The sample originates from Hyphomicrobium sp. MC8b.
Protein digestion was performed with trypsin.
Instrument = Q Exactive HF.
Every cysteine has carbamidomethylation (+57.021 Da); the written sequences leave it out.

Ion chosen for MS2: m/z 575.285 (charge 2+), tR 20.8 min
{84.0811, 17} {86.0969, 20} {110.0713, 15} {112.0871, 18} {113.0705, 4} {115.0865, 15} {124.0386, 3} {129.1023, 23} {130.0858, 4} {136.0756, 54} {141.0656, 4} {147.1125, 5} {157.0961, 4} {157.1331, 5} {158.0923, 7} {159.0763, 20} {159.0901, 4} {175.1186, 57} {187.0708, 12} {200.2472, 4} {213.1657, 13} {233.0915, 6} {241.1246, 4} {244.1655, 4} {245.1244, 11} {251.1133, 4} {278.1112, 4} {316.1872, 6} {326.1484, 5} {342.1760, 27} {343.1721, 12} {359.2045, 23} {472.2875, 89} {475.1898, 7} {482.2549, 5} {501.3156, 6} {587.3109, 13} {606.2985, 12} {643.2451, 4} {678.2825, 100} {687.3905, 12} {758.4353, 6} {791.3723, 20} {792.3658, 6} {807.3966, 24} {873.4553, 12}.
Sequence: GERGYDLPSR - 99%
Chemical formula: C48H76N16O17
Theoretical neutral mass: 1148.5574 Da
Intensity explained: 71%
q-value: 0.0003
Observed mass: 1148.555 Da
Order taken from the database: G1-E2, G4-Y5, P8-S9
Annotation: y1+ (175.1186), y3+ (359.2045), y4+ (472.2875), y5+ (587.3109), y7+ (807.3966), y8++ (482.2549), b2+ (187.0708), b3+ (343.1721), b6+ (678.2825), b7+ (791.3723), y1-NH3+ (158.0923), y2-NH3+ (245.1244), y3-NH3+ (342.1760), b3-NH3+ (326.1484), a2+ (159.0763), L/I immonium (86.0969), R-NH3 immonium (112.0871), Y immonium (136.0756)